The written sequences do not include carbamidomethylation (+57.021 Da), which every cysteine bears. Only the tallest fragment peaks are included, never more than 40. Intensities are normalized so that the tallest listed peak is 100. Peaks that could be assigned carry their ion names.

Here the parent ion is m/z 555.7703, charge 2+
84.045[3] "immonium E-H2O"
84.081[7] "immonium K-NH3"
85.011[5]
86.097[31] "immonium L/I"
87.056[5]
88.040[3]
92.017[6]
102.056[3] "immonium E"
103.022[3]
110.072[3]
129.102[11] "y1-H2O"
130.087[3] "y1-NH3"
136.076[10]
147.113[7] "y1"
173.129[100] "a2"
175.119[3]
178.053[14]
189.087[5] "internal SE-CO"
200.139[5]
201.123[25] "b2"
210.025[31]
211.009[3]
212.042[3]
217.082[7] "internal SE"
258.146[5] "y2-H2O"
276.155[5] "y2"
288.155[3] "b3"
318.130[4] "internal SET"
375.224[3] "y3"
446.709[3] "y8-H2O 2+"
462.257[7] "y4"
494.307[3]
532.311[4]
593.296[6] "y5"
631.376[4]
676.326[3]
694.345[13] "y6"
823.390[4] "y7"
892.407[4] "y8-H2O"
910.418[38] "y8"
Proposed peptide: SLSETMSVEK
Certainty: high
Mods: none
Monoisotopic mass: 1109.5274 Da
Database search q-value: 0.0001
Source protein: Hyrax (hyx, Q9VHI1)
Residues: 172-181

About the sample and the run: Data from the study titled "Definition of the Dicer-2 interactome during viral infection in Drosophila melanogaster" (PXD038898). Species sampled: Drosophila melanogaster. The study maps in vivo protein partners of Dicer-2 in adult fruit flies by anti-GFP immunoprecipitation and mass spectrometry. Dicer-2 null flies complemented with wild-type, helicase-mutant or RNase III-mutant GFP::Dicer-2 were compared with control lines (wild-type and GFP-expressing) after mock (TRIS) or Drosophila C virus injection, in triplicate. Experimental condition: material: whole adult flies; extract: anti-GFP immunoprecipitate. The digesting enzyme was trypsin. Spectra from Q Exactive.